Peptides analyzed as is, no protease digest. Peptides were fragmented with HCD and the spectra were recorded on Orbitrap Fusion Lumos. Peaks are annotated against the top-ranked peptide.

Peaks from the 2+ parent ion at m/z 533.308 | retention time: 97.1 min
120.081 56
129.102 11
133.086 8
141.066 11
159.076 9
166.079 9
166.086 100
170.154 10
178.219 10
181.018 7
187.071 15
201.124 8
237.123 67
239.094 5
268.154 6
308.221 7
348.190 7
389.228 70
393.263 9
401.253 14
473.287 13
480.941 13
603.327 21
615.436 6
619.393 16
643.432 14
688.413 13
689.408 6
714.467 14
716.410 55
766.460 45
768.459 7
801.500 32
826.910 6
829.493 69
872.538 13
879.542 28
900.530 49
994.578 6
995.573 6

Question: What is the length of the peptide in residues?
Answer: It has 9 residues.

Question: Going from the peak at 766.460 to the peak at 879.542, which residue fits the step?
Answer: The difference is 113.082, which corresponds to leucine or isoleucine (L/I), residue mass 113.084.

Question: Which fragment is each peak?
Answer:
- imm. F, 120.081
- a2, 159.076
- y1, 166.086
- b2, 187.071
- y2, 237.123
- b5, 603.327
- y5, 619.393
- a6, 688.413
- b6, 716.410
- y6, 766.460
- a7, 801.500
- b7, 829.493
- a8, 872.538
- y7, 879.542
- b8, 900.530
- y8, 994.578
- y8 isotope, 995.573

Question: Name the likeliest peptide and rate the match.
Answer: ADLFRLIAF - 99%

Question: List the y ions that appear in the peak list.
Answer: y1, y2, y5, y6, y7 and y8.

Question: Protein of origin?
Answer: Ras and Rab interactor 2 (RIN2, Q8WYP3), residues 166 to 174.

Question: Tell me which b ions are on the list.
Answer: b2, b5, b6, b7 and b8.

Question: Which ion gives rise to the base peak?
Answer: At m/z 166.086: y1, corresponding to the last residue (F), charge 1+.